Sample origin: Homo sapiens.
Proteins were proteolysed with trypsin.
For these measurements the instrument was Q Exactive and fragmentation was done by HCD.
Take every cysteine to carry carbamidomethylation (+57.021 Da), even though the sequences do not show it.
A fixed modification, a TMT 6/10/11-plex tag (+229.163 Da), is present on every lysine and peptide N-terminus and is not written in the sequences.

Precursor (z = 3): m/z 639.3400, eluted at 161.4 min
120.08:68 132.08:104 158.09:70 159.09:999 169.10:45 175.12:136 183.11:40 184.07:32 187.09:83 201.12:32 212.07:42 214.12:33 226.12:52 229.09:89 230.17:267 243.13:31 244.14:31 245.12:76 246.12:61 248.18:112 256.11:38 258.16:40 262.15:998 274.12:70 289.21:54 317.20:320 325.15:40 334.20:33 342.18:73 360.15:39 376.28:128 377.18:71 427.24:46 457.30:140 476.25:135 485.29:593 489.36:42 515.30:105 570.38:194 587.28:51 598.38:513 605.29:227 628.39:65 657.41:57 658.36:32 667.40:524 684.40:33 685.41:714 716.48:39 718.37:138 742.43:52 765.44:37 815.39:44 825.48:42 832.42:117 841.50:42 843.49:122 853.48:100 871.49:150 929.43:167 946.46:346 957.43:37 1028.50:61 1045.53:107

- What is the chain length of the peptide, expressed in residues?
  Residue count: 15.

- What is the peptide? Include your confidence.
  SPAISWVNNLEVDSR, probability 0.99

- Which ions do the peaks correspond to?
  y1-NH3 158.09
immonium W 159.09
int. PA 169.10
y1 175.12
int. IS-H2O 183.11
int. IS 201.12
int. VN 214.12
int. NN 229.09
intact tag 230.17
int. LE 243.13
y2-H2O 244.14
y2-NH3 245.12
int. SW-CO 246.12
int. SW-H2O 256.11
y2 262.15
int. SW 274.12
a1 289.21
b1 317.20
int. NNL 342.18
y3-NH3 360.15
y3 377.18
a3 457.30
y4 476.25
b3 485.29
a4 570.38
y5-H2O 587.28
b4 598.38
y5 605.29
a5 657.41
b5-H2O 667.40
b5 685.41
y6 718.37
y7-NH3 815.39
y7 832.42
a6 843.49
b6-H2O 853.48
b6 871.49
y8-NH3 929.43
y8 946.46
y9-NH3 1028.50
y9 1045.53
Probable second peptide in the scan: IGDLHPQIVNLLK (3+), giving y1 376.28, y2 489.36, b3 515.30, b4 628.39, y4 716.48, b5 765.44